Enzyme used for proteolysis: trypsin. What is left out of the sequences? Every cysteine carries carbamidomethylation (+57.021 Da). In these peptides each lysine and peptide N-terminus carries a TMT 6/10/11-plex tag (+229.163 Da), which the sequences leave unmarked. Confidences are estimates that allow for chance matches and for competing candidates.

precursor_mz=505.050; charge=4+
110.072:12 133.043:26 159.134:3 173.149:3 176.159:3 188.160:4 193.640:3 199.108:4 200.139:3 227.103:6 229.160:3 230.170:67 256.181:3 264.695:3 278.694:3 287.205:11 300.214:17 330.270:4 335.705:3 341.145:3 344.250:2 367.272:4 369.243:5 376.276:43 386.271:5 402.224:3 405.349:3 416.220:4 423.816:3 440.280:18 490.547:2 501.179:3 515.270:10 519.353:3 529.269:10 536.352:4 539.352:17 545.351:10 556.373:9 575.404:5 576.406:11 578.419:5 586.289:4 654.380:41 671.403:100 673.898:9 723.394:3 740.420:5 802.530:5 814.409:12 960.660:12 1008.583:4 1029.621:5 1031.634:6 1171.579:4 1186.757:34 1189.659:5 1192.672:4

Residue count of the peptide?
It contains 11 residues.

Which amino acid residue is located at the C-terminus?
Residue: lysine (K).

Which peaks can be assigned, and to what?
133.043: immonium C(cam); 193.640: b1++; 199.108: internal PE-CO; 227.103: internal PE; 229.160: b2++; 230.170: tag ion; 278.694: b3++; 341.145: internal PEN; 367.272: y2++; 376.276: y1; 386.271: b1; 416.220: b5++; 423.816: y3++; 440.280: b2-NH3; 501.179: internal CPEN; 529.269: b7++; 536.352: y5-H2O++; 539.352: b3-NH3; 545.351: y5++; 556.373: b3; 586.289: b8++; 654.380: b4-NH3; 671.403: b4; 673.898: y7++; 814.409: b5-NH3; 960.660: y4; 1171.579: b8; 1186.757: y6

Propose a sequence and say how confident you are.
RAVDCPENIKK
Certainty: 99%

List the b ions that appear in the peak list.
b1, b2, b3, b4, b5, b7 and b8.